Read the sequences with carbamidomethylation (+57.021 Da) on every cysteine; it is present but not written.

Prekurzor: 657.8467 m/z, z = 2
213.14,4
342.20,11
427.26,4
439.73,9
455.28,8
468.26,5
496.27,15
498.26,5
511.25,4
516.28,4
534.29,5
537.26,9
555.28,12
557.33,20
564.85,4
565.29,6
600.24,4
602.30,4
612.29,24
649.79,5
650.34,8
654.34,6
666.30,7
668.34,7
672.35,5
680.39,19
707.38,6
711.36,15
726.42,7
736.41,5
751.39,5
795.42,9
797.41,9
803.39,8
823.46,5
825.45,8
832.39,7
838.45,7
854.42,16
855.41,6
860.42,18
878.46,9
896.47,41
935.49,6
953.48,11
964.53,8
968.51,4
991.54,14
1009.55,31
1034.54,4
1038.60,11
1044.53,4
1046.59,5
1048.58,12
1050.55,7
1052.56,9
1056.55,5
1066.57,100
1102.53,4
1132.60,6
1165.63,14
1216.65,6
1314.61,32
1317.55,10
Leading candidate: IVEIGPADTLGVM
Estimated probability: 99%
Close rivals: n/a
Mods: none; Formula: C58H99N13O19S; Theoretical neutral mass: 1313.6901 Da; Bonds covered: 10 of 12; Protein match: Fatty acid synthase subunit alpha (PDIGIT_LOCUS13350, A0A9W4UQV6); Location: 44-56; Measured neutral mass: 1313.679 Da; Order not shown by the fragments: I1-V2, P6-A7
Marked peaks:
213.14,4 <?>
342.20,11 <b3>
427.26,4 <?>
439.73,9 <?>
455.28,8 <b4>
468.26,5 <?>
496.27,15 <?>
498.26,5 <int(PADTL)>
511.25,4 <?>
516.28,4 <?>
534.29,5 <?>
537.26,9 <?>
555.28,12 <int(PADTLG)>
557.33,20 <?>
564.85,4 <?>
565.29,6 <?>
600.24,4 <?>
602.30,4 <?>
612.29,24 <?>
649.79,5 <?>
650.34,8 <?>
654.34,6 <?>
666.30,7 <?>
668.34,7 <?>
672.35,5 <?>
680.39,19 <b7>
707.38,6 <?>
711.36,15 <?>
726.42,7 <?>
736.41,5 <?>
751.39,5 <?>
795.42,9 <b8>
797.41,9 <?>
803.39,8 <y8>
823.46,5 <?>
825.45,8 <?>
832.39,7 <?>
838.45,7 <?>
854.42,16 <?>
855.41,6 <?>
860.42,18 <y9>
878.46,9 <b9-H2O>
896.47,41 <b9>
935.49,6 <?>
953.48,11 <?>
964.53,8 <?>
968.51,4 <?>
991.54,14 <b10-H2O>
1009.55,31 <b10>
1034.54,4 <?>
1038.60,11 <?>
1044.53,4 <?>
1046.59,5 <?>
1048.58,12 <b11-H2O>
1050.55,7 <?>
1052.56,9 <?>
1056.55,5 <?>
1066.57,100 <b11>
1102.53,4 <y11>
1132.60,6 <?>
1165.63,14 <b12>
1216.65,6 <?>
1314.61,32 <?>
1317.55,10 <?>

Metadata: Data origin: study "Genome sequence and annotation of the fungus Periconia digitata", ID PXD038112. The sample derives from Periconia digitata. Experimental condition: strain: Y3 (CNCM I-4278); material: mycelium. The enzyme used for digestion was trypsin. Acquisition instrument: timsTOF Pro.